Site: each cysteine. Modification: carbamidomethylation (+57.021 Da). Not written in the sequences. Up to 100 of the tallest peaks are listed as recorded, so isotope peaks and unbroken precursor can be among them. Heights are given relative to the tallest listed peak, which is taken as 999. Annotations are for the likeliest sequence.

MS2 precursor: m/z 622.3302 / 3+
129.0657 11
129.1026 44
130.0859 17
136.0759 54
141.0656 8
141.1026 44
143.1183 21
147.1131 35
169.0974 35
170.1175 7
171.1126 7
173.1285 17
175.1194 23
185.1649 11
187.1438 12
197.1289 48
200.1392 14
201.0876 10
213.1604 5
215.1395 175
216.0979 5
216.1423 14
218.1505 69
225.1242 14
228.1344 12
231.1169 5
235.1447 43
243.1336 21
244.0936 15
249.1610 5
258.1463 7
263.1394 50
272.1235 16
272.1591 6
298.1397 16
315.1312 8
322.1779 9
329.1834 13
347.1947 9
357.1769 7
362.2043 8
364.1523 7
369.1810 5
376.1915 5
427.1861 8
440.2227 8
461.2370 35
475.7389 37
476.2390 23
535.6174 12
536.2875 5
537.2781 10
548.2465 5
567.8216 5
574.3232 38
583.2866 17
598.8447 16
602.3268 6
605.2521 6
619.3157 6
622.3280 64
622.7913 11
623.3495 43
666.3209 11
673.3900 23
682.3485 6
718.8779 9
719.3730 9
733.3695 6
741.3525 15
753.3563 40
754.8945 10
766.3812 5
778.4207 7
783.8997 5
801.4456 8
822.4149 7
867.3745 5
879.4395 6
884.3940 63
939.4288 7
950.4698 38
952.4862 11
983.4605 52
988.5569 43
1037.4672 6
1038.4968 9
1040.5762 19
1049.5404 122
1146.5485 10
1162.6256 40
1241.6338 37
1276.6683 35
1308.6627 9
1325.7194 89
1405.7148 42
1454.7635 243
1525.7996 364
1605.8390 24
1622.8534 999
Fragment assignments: 129.0657 is internal-AG; 129.1026 is y1-H2O; 130.0859 is y1-NH3; 141.1026 is internal-PA-CO; 143.1183 is internal-AV-CO; 147.1131 is y1; 169.0974 is internal-PA; 171.1126 is internal-AV; 185.1649 is internal-VI-CO; 200.1392 is y2-H2O; 201.0876 is internal-AE; 213.1604 is internal-VI; 215.1395 is a2; 216.0979 is internal-NE-CO; 216.1423 is a2 13C; 218.1505 is y2; 225.1242 is b2-H2O; 228.1344 is internal-IN; 243.1336 is b2; 244.0936 is internal-NE; 298.1397 is internal-PAE; 315.1312 is internal-NEA; 322.1779 is b3-H2O; 329.1834 is y3-H2O; 347.1947 is y3; 357.1769 is internal-INE; 427.1861 is internal-PAEE; 461.2370 is y4; 574.3232 is y5; 583.2866 is internal-PAEER; 598.8447 is y12 2+; 622.3280 is prec 3+; 673.3900 is y6; 718.8779 is y14-H2O 2+; 719.3730 is y14-H2O 2+ 13C; 754.8945 is y15-NH3 2+; 801.4456 is y8; 1040.5762 is y11; 1325.7194 is y13; 1454.7635 is y14; 1525.7996 is y15; 1605.8390 is y16-NH3; 1622.8534 is y16
Top hit: ELPAEERPAAGAVINEAK
Estimated confidence: 99%
Bond coverage: 13 of 17; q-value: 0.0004; Source protein: Phenylalanine--tRNA ligase alpha subunit (pheS, A0A7H8UI99); Species: Enterobacter cloacae; Stretches of unproven order: E1-L2, P8-A10, G11-A12

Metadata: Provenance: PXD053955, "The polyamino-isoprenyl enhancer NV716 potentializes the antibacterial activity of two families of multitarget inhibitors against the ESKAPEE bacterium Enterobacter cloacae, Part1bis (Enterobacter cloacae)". Species sampled: Enterobacter cloacae. Sample conditions: strain: ATCC 23355; material: cell lysate; extract: streptavidin enrichment of click-labelled proteins. Digestion: trypsin. The instrument used was Q Exactive Plus. Fragment m/z values are singly charged equivalents where a charge could be assigned, and as recorded otherwise.